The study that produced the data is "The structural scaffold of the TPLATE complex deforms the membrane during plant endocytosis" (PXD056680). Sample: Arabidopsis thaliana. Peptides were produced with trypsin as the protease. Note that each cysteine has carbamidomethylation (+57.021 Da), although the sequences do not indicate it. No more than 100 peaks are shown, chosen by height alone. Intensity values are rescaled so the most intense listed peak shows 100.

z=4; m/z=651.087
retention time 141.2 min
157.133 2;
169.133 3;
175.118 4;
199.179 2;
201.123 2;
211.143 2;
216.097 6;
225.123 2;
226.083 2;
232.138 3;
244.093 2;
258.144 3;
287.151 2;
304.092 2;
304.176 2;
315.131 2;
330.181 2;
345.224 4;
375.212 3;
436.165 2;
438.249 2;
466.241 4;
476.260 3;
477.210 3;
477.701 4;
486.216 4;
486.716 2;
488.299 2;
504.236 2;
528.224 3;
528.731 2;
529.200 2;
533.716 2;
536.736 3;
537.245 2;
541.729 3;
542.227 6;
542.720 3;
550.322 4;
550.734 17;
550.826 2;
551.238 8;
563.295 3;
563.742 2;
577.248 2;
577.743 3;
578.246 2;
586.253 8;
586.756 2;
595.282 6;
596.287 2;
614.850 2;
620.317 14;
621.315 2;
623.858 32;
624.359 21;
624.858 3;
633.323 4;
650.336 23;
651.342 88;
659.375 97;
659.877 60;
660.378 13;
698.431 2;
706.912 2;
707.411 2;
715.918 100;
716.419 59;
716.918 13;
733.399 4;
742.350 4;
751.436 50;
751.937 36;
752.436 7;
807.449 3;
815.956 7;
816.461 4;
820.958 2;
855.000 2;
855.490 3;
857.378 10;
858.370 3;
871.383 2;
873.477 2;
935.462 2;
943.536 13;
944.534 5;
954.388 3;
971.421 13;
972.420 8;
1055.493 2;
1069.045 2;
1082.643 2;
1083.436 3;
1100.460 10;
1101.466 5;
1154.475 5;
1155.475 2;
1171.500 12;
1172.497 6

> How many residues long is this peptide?
It has 23 residues.

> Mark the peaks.
  715.918 y13 2+
  659.375 y12 2+
  659.877 y12 2+ 13C
  716.419 y13 2+ 13C
  751.436 y14 2+
  751.937 y14 2+ 13C
  623.858 y11 2+
  624.359 y11 2+ 13C
  550.734 b9 2+
  620.317 y6
  660.378 y12 2+ 13C2
  716.918 y13 2+ 13C2
  943.536 y9
  971.421 b8
  1171.500 b10
  857.378 b7
  1100.460 b9
  586.253 b10 2+
  972.420 b8 13C
  551.238 b9 2+ 13C
  815.956 y15 2+
  752.436 y14 2+ 13C2
  1172.497 b10 13C
  542.227 b9-NH3 2+
  595.282 b5
  216.097 b2
  1154.475 b10-NH3
  944.534 y9 13C
  1101.466 b9 13C
  466.241 b4
  345.224 y3
  477.701 b8-NH3 2+
  550.322 y10 2+
  486.216 b8 2+
  733.399 y7
  742.350 b6
  816.461 y15 2+ 13C
  175.118 y1
  476.260 y4
  477.210 b8-H2O 2+
  954.388 b8-NH3
  807.449 y15-NH3 2+
  563.295 y5
  1083.436 b9-NH3
  258.144 int(LGS)
  624.858 y11 2+ 13C2
  541.729 b9-H2O 2+
  375.212 int(AFR)
  577.743 b10-NH3 2+
  232.138 y2
  550.826 y10 2+ 13C
  1155.475 b10-NH3 13C
  529.200 int(HEFD)
  707.411 y13-H2O 2+ 13C
  621.315 y6 13C
  486.716 b8 2+ 13C
  578.246 b10-NH3 2+ 13C
  706.912 y13-H2O 2+
  488.299 int(LAFR)
  315.131 int(NEA)
  304.176 int(FR)
  244.093 int(NE)
  586.756 b10 2+ 13C
  211.143 int(PI)
  226.083 int(NE-H2O)
  614.850 y11-H2O 2+
  596.287 b5 13C
  577.248 b10-H2O 2+

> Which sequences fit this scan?
TNLHEFDNEALAFRPILGSMLGR
Match probability: 0.99

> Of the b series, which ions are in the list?
b2, b4, b5, b6, b7, b8, b9 and b10.

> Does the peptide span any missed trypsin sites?
None present.